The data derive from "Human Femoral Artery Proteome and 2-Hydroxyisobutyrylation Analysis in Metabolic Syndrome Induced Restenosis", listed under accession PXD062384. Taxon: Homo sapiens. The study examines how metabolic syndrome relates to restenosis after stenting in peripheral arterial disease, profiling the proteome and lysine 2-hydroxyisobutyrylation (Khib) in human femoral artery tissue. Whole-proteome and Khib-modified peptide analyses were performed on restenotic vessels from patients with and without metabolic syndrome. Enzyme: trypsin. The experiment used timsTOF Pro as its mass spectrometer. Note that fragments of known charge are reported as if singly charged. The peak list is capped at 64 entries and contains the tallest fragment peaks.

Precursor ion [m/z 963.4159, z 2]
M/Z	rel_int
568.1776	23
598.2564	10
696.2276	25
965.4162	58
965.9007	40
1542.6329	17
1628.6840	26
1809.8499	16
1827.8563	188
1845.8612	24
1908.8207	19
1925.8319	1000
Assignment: RES(ph)DGAPGDLTSLENER
Confidence: possible
Other possibilities: none
Precursor neutral mass: 1924.817 Da
Peak labels: b4 at 568.1776, b6-H3PO4 at 598.2564, b6 at 696.2276, precursor at 1925.8319